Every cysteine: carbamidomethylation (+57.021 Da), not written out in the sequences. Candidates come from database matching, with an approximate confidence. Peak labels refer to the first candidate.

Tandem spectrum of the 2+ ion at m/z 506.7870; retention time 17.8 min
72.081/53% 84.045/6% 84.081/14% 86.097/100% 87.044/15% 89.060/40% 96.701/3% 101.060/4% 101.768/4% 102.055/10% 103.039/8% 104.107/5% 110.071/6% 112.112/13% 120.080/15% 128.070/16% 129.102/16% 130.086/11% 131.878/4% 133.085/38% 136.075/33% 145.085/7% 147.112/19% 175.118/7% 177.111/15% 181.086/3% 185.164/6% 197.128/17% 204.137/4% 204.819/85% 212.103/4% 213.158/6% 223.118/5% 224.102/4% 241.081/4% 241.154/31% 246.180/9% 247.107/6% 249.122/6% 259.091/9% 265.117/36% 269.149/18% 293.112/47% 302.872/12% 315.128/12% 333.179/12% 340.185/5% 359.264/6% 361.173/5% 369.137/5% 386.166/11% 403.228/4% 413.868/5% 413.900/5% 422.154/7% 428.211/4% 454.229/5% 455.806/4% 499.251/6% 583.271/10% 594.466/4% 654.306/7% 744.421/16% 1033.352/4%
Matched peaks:
147.112  y1 +K
246.180  y2 +V
359.264  y3 +L
744.421  y7
269.149  b2 +(+26.02)-IE
340.185  b3 +A
454.229  b4 +N
583.271  b5 +E
654.306  b6 +A
129.102  y1-H2O
130.086  y1-NH3
112.112  a1
241.154  a2
315.128  internal EAN
386.166  internal ANEA
428.211  internal NEAL
72.081  imm(V)
84.045  imm(E-H2O)
84.081  imm(K-NH3)
86.097  imm(L/I)
102.055  imm(E)
ID: (+26.02)-IEANEALVK
Confidence in the match: 75%
Neutral mass: 1011.559 Da

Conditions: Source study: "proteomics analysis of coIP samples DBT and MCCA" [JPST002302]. organism=Mus musculus. Experimental condition: genotype: wild type; treatment: anti-MCCA antibody pull-down. The protease here was trypsin. How were the spectra acquired? On Q Exactive, using HCD.